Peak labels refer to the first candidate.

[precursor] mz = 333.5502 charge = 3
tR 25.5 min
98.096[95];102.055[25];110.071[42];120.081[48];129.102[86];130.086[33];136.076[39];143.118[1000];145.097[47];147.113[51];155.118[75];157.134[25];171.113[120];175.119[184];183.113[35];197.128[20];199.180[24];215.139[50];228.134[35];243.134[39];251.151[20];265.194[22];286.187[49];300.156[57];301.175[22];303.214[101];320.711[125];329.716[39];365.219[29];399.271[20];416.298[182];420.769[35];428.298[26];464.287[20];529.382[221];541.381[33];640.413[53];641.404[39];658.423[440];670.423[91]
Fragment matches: 175.119: y1 +R, 303.214: y2 +K, 416.298: y3 +I, 529.382: y4 +I, 265.194: y4(2+), 658.423: y5 +E, 329.716: y5(2+), 171.113: b1 +[Carbamidomethyl]-I, 228.134: b2 +G, 286.187: y2-NH3, 399.271: y3-NH3, 640.413: y5-H2O, 641.404: y5-NH3, 320.711: y5-H2O(2+), 143.118: a1, 215.139: internal-IE-CO, 243.134: internal-IE, 300.156: internal-GIE, 102.055: immonium E
Call: [Carbamidomethyl]-IGIEIIKR (85%)
Modifications: carbamidomethylation on the N-terminus
Elemental formula: C45H83N13O12
Calculated monoisotopic mass: 997.6284 Da
Error: +0.4 ppm
Share of listed intensity explained: 76%
Source protein: 60 kDa heat shock protein, mitochondrial (HSPD1, P10809)
Precursor neutral mass: 997.629 Da
Order not shown by the fragments: none

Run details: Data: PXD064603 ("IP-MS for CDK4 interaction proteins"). The sample comes from Homo sapiens. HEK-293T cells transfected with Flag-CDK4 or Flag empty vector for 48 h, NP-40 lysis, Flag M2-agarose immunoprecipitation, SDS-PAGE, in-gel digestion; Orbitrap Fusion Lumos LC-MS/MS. Experimental condition: strain: HEK-293T; material: cells; genotype: Flag empty vector; treatment: anti-Flag immunoprecipitation; time: 48 h after transfection; extract: Flag M2-agarose pull-down, SDS-PAGE. The digest was prepared with trypsin. For these measurements the instrument was Orbitrap Fusion Lumos and fragmentation was done by HCD.